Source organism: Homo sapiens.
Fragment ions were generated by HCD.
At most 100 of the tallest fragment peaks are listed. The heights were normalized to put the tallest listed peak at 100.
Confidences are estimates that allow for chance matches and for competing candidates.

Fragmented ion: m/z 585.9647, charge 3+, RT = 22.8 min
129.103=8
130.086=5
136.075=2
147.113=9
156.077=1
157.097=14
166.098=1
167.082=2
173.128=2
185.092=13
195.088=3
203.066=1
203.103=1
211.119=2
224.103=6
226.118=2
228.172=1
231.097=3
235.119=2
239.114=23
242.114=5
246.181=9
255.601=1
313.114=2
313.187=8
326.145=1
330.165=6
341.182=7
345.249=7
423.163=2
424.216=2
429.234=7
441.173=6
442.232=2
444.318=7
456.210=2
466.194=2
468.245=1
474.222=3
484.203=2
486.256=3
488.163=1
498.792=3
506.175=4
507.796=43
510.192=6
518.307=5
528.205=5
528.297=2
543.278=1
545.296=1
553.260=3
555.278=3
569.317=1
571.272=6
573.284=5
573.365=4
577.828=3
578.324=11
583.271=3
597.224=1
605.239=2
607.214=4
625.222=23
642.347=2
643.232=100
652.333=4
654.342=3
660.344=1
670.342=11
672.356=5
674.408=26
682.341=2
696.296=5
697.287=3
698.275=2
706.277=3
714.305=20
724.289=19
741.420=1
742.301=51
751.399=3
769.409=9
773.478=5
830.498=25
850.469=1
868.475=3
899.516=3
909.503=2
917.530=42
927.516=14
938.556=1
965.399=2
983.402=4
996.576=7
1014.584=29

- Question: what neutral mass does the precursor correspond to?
  1754.872 Da = 3 × (m/z − 1.00728).

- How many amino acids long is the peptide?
  Number of residues: 17.

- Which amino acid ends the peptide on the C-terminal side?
  K, that is, lysine.

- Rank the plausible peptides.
  HTSDSDVPSGVTEVVVK (confidence 99%)

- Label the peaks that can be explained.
  y1-H2O = 129.103, y1-NH3 = 130.086, y1 = 147.113, internal-GV = 157.097, internal-PS-H2O = 167.082, y3²⁺ = 173.128, internal-PS = 185.092, internal-SD = 203.066, internal-TE-CO = 203.103, a2 = 211.119, internal-PSG-H2O = 224.103, y2-H2O = 228.172, internal-TE = 231.097, b2 = 239.114, internal-PSG = 242.114, y2 = 246.181, b5-H2O²⁺ = 255.601, b6-H2O²⁺ = 313.114, b3 = 326.145, internal-VTE = 330.165, internal-VPSG = 341.182, y3 = 345.249, b4-H2O = 423.163, internal-VTEV = 429.234, b4 = 441.173, internal-PSGVT = 442.232, y4 = 444.318, y10-H2O²⁺ = 498.792, y10²⁺ = 507.796, b5-H2O = 510.192, b5 = 528.205, internal-PSGVTE = 571.272, y5 = 573.365, b6-H2O = 625.222, b6 = 643.232, y6 = 674.408, a7 = 714.305, b7-H2O = 724.289, b7 = 742.301, y7 = 773.478, y8 = 830.498, y9-H2O = 899.516, y9 = 917.530, b10-H2O = 965.399, b10 = 983.402, y10-H2O = 996.576, y10 = 1014.584

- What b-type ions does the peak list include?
  b2, b3, b4, b5, b6, b7 and b10.

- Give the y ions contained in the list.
  y1, y2, y3, y4, y5, y6, y7, y8, y9 and y10.

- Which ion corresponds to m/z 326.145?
  Ion b3 is the peak at m/z 326.145: the first 3 residues (HTS), charge 1+.

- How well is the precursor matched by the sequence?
  By calculation the m/z is 585.9635, which means an error of +2.1 ppm.